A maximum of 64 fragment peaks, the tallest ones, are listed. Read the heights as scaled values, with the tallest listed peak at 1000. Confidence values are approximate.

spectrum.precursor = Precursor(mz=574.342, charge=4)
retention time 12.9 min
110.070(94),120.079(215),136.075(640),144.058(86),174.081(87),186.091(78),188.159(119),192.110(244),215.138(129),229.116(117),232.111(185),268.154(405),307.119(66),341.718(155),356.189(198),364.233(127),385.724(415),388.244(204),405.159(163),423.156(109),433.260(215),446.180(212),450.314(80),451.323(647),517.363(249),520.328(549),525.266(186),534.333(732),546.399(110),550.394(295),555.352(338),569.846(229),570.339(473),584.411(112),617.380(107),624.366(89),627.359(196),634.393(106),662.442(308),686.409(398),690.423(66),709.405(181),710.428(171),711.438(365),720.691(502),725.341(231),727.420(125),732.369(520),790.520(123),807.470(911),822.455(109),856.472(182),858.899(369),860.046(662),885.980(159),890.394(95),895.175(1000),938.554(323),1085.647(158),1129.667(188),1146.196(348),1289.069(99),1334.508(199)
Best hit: [+304.2071]-LHNTIALAALVYC[+57.0215]VK[+304.2071], probability 99%
PTMs: a TMTpro tag on the N-terminus, carbamidomethylation on C13 and a TMTpro tag on K15
Molecular formula: C93[13C]14H178N22[15N]4O26S
Theoretical neutral mass: 2293.3477 Da
Intensity explained: 27%
Bond coverage: 9 of 14
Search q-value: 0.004
Neutral mass: 2293.339 Da
Matched peaks:
y1 +K[+304.2071]: 451.32
y2 +V: 550.39
y3 +C[+57.0215]: 710.43
y6 +LVY: 1085.65
b2 +[+304.2071]-LH: 555.35
b4++ +NT: 385.72
b7++ +IAL: 534.33
b8++ +A: 569.85
b11++ +ALV: 711.44
y4-NH3: 856.47
b5-H2O++: 433.26
H immonium: 110.07
Y immonium: 136.08

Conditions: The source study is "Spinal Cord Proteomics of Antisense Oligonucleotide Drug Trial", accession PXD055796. Sample from Homo sapiens. Sample details: run type: fraction series; material: spinal cord tissue; extract: high-pH reversed-phase peptide fraction; fraction: 58. Digestion was done with trypsin. The mass spectrometer used was Orbitrap Astral, with HCD as the fragmentation method.